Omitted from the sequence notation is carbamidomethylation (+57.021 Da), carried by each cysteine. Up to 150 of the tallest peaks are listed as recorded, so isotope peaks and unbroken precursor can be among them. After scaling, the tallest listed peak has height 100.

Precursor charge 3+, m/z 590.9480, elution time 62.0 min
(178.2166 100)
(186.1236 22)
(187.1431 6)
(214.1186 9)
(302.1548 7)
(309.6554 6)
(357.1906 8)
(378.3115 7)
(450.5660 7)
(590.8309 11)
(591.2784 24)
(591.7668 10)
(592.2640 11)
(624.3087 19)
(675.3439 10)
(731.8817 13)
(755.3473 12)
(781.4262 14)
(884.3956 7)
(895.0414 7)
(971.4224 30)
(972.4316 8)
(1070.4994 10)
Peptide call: NVMNK[GG]VSEMSSFQR (probable, 90%)
PTMs: a diglycine remnant of ubiquitin on K5
Intensity explained: 32%
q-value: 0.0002
Measured neutral mass: 1769.822 Da
Order not shown by the fragments: N1-V2, M3-K5, S10-R14
Fragment annotation: 186.1236 is a2, 214.1186 is b2, 624.3087 is y5, 755.3473 is y6, 884.3956 is y7, 971.4224 is y8, 972.4316 is y8 isotope, 1070.4994 is y9

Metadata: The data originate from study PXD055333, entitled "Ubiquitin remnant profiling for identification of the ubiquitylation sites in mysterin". Sample: Homo sapiens. Sample conditions: strain: HEK293T; material: cells; genotype: mysterin RING finger and RZ finger mutant (H4014N/H4509A) overexpression; extract: K-ε-GG ubiquitin remnant peptide enrichment. Digestion protease: trypsin. Spectra from Orbitrap Fusion Lumos, fragmentation method HCD.